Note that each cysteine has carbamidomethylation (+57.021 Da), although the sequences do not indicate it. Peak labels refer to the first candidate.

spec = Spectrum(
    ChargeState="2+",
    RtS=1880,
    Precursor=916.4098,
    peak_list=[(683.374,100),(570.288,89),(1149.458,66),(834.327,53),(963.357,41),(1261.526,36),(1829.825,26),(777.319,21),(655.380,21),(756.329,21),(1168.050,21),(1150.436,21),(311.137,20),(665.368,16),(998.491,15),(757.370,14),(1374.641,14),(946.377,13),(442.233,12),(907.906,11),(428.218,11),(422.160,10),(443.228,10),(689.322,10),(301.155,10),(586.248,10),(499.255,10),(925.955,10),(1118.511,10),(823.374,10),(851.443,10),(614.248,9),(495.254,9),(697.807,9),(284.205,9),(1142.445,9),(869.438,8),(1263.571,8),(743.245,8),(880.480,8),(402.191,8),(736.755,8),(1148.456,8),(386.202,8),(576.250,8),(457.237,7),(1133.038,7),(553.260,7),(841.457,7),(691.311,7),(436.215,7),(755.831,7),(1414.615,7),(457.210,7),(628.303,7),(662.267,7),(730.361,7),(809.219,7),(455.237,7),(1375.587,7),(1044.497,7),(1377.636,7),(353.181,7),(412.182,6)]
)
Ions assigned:
457.210 b5
553.260 b6-NH3
570.288 b6
655.380 a7
662.267 y5
665.368 b7-H2O
683.374 b7
823.374 y14(2+)
834.327 y7
841.457 a8
851.443 b8-H2O
869.438 b8
907.906 p-NH3(2+)
963.357 y8
998.491 b9
1149.458 y9
1375.587 y11
1414.615 b13
Interpretation: GEQAALIWEGN[Deamidated]DENER (confidence 90%); alternatively GEQAALIWEGNDEN[Deamidated]ER (confidence 5%)
Modifications: deamidation on N11 | Calculated mass: 1830.8020 Da | Error: +1.6 ppm | Backbone bonds with an ion: 8 of 15 | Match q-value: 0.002 | Protein: Acetyl-coenzyme A synthetase (CHLRE_07g353450v5, A8JFR9) | Organism: Chlamydomonas reinhardtii | Order not shown by the fragments: G1-E2, Q3-A5, G10-N11, D12-E13, N14-R16

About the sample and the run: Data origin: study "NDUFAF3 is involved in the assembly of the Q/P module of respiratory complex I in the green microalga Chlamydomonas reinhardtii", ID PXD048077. Sample from Chlamydomonas reinhardtii. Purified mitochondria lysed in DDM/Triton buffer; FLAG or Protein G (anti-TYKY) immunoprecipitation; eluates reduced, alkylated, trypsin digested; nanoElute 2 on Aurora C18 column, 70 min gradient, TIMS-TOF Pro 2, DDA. enzyme=trypsin. The instrument used was Q Exactive.